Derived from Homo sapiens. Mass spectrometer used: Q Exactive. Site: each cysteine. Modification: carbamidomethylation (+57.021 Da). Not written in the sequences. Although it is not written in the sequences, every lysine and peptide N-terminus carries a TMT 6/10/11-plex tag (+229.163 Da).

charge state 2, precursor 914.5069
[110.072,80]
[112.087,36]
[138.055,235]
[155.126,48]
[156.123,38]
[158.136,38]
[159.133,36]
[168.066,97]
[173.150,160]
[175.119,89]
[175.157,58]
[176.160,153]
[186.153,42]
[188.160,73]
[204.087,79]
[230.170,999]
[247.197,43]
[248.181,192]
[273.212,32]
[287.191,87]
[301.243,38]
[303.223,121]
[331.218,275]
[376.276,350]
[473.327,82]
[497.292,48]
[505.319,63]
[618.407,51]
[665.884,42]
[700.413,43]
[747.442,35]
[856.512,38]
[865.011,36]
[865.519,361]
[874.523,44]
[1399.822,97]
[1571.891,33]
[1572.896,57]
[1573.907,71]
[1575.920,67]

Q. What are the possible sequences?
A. {"TPS[Phospho]KEEIEK": 0.99}

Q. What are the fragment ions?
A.
mz,ion
230.170,intact tag
303.223,a1
331.218,b1
376.276,y1
497.292,b3-H3PO4
505.319,y2
618.407,y3
700.413,y8-H3PO4^2+
747.442,y4
865.519,precursor-H3PO4^2+
1399.822,y8-H3PO4

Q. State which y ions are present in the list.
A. y1, y2, y3 and y4.

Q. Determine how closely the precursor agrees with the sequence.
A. The calculated m/z equals 914.5072; accordingly, the error equals -0.4 ppm.

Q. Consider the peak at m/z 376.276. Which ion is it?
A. The peak at m/z 376.276 is assigned to y1, which represents the last residue (K), charge 1+.